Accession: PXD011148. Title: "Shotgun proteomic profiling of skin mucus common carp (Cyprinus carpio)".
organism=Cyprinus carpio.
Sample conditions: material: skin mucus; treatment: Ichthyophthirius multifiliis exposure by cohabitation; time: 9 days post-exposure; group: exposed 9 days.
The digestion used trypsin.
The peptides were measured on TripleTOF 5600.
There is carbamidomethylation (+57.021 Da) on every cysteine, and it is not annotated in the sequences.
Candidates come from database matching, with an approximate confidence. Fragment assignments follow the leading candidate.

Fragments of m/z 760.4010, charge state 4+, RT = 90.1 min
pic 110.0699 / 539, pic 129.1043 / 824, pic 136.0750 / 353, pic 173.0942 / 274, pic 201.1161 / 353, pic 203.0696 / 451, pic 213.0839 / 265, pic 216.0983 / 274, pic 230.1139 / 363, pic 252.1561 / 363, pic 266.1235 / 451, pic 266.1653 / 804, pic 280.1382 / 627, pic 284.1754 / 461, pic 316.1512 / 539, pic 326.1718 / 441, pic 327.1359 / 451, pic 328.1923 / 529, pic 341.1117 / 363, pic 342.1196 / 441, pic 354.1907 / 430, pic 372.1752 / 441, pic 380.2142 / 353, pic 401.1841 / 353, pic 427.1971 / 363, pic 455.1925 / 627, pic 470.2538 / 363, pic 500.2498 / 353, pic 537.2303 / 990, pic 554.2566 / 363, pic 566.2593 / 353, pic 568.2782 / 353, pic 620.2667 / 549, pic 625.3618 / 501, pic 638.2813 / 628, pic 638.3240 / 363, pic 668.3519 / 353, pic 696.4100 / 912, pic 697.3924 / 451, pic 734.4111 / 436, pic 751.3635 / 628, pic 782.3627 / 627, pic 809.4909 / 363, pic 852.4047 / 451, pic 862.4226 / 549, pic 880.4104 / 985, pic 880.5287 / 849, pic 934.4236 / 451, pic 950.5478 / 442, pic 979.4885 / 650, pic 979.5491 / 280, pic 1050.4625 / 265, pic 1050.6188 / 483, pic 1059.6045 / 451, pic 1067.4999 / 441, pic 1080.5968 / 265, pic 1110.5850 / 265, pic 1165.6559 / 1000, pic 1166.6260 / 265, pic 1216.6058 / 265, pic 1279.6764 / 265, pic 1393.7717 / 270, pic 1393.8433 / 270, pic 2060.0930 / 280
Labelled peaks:
1165.6559,y11
880.4104,b8
696.4100,y6
880.5287,y8
979.4885,b9
638.2813,b6
751.3635,b7
280.1382,b3
620.2667,b6-18
110.0699,imm. H
625.3618,y5
1050.6188,y10
284.1754,y2
697.3924,y13^2
326.1718,int(EVP)
372.1752,int(ELE)
809.4909,y7
554.2566,int(PDNGAV)
2060.0930,y20
1393.7717,y13
Hits: {"AAHQTELEVPDNGAVLDIDGLALAEVLHK": "90%"}
Mods: none
Formula: C133H216N36O45
Calculated mass: 3037.5720 Da
Matched intensity: 38%
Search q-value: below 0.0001
Neutral mass: 3037.575 Da
Order not fixed by the main ion series: A1-H3, Q4-E6, P10-L16, D17-I18, G20-L21, E25-L27, H28-K29